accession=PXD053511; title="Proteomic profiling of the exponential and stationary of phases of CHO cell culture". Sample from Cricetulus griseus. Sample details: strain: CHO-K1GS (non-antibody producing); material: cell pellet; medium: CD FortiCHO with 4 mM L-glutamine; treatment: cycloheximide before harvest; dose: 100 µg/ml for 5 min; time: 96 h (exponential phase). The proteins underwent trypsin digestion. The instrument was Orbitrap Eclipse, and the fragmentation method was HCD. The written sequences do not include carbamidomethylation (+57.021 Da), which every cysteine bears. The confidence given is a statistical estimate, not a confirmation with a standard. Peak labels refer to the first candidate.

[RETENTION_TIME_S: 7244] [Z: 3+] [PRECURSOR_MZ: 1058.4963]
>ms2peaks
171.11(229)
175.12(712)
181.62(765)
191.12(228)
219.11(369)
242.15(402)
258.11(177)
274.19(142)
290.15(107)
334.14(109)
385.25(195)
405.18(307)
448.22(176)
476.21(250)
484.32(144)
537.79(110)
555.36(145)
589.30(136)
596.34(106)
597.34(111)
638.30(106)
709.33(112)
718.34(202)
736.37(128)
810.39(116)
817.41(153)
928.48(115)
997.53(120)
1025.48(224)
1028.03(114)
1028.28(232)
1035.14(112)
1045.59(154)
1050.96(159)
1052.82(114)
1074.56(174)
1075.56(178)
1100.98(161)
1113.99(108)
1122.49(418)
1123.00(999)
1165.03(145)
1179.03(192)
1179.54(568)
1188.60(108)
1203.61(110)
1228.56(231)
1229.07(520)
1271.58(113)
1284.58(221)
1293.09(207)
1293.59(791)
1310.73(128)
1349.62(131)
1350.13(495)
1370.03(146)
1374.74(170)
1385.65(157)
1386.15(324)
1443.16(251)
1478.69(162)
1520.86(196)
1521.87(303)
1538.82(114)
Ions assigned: y_1+ = 175.12 | a_2+ = 191.12 | b_2+ = 219.11 | int. ADA = 258.11 | y_2+ = 274.19 | b_3+ = 290.15 | int. FAD = 334.14 | b_4+ = 405.18 | a_5+ = 448.22 | b_5+ = 476.21 | y_9++ = 537.79 | b_6+ = 589.30 | b_7+ = 718.34 | y_6+ = 736.37 | b_8+ = 817.41 | precursor-NH3+++ = 1052.82 | y_9+ = 1074.56 | y_9+ 13C = 1075.56 | y_20-NH3++ = 1113.99 | y_20++ = 1122.49 | y_20++ 13C = 1123.00 | y_21++ = 1179.03 | y_10+ = 1188.60 | y_22++ = 1228.56 | y_22++ 13C = 1229.07 | y_23-NH3++ = 1284.58 | y_23++ = 1293.09 | y_24++ = 1349.62
Candidate: AFADALEVIPMALSENSGMNPIQTMTEVR and a calcium ion in place of two protons (+37.947 Da), position not fixed by the fragments, tentative